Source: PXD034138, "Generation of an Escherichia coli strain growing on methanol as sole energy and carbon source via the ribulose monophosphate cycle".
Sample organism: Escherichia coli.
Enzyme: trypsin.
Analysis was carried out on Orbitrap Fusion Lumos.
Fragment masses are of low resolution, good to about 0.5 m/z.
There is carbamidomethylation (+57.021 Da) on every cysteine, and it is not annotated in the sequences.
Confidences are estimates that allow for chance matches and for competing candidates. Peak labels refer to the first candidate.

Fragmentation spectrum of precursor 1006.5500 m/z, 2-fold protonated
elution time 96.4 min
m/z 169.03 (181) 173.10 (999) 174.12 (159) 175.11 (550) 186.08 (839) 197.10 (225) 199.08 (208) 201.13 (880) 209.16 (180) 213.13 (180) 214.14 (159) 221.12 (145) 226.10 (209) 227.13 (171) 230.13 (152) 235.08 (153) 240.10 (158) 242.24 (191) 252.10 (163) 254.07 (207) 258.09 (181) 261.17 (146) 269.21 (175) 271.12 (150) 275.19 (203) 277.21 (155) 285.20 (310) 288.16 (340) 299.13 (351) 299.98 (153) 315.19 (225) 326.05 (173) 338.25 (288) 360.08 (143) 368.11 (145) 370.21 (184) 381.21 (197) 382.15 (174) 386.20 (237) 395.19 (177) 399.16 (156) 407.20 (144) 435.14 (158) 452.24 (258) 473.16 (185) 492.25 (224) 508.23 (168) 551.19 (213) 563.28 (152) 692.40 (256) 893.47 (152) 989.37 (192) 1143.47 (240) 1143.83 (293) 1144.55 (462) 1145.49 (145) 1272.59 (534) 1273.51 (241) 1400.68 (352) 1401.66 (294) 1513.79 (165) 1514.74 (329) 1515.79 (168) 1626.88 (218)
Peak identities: a2 (173.10) | y1 (175.11) | b2 (201.13) | a3 (230.13) | b3-18 (240.10) | b3 (258.09) | y2-17 (271.12) | y2 (288.16) | b4-18 (368.11) | b4 (386.20) | y3 (435.14) | y4 (492.25) | y6 (692.40) | y10 (1143.47) | y11 (1272.59) | y11 iso1 (1273.51) | y12 (1400.68) | y12 iso1 (1401.66) | y13 (1513.79) | y14 (1626.88)
Proposed sequence: TVGQLLKEHNAEVTGFIR
Match probability: 99%
Also possible: none in contention
Modified residues: none
Monoisotopic mass: 2011.0851 Da
Precursor mass error: +0.2 ppm
Explained intensity: 41%
Cleavages seen: 12 of 17
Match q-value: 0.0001
Taxon: Escherichia coli
Neutral mass: 2011.085 Da
Stretches of unproven order: T1-V2, H9-E12, V13-T14